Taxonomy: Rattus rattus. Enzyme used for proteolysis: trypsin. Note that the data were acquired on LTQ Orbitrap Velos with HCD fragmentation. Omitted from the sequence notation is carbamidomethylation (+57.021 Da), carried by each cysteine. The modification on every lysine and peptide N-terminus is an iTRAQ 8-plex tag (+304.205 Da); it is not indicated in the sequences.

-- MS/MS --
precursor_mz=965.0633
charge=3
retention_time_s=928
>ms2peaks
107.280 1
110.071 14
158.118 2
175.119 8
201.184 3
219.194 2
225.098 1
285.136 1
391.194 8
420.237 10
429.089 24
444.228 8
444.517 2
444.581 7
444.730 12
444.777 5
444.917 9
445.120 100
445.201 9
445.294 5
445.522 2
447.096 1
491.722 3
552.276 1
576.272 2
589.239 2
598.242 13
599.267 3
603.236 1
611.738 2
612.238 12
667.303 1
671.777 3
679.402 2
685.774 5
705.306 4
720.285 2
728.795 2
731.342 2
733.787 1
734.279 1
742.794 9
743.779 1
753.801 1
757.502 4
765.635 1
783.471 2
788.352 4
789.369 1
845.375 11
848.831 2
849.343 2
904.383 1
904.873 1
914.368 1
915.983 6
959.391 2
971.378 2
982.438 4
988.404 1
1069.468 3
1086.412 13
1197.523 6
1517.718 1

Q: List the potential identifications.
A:
  DCSSCGDHFNPDGASHGGPQDTDR (very strong)

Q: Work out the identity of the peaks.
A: 110.071 = immonium H; 1086.412 = b7; 612.238 = b8²⁺; 845.375 = y8; 420.237 = b1; 742.794 = b10²⁺; 175.119 = y1; 391.194 = y3; 1197.523 = y12; 685.774 = b9²⁺; 788.352 = y7; 705.306 = y14²⁺; 982.438 = y9; 599.267 = y12²⁺; 1069.468 = y10; 491.722 = y9²⁺; 848.831 = b12²⁺; 849.343 = b12²⁺ M+1; 971.378 = b6; 959.391 = prec-NH3³⁺; 904.873 = y17²⁺ M+1; 734.279 = b10-NH3²⁺; 667.303 = b3; 733.787 = b10-H2O²⁺; 904.383 = y17²⁺; 603.236 = b8-H2O²⁺; 552.276 = a2; 914.368 = b5

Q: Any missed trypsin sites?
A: Missed sites: 0.

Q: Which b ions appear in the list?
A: b1, b3, b5, b6, b7, b8, b9, b10 and b12.